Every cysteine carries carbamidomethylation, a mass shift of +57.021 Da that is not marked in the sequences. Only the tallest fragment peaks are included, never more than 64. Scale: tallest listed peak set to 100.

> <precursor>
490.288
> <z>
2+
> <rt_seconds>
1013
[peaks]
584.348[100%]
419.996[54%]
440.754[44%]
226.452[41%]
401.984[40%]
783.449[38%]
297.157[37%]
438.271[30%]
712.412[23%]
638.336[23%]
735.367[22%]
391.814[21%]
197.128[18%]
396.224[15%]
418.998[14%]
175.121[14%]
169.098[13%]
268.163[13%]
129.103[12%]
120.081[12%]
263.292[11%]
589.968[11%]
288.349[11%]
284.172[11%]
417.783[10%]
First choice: VPAQPGLAAR
Est. probability: 99%
Mods: none
Molecular formula: C43H74N14O12
Bonds covered: 5 of 9
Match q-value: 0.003
Interpreted peaks: 169.10: int PA, 175.12: y1+, 197.13: b2+, 268.16: b3+, 297.16: int PAQ, 396.22: b4+, 440.75: y9++, 584.35: y6+, 712.41: y7+, 783.45: y8+

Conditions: Peptides were generated by digestion with trypsin. Spectra were acquired by HCD fragmentation; the instrument was orbitrap.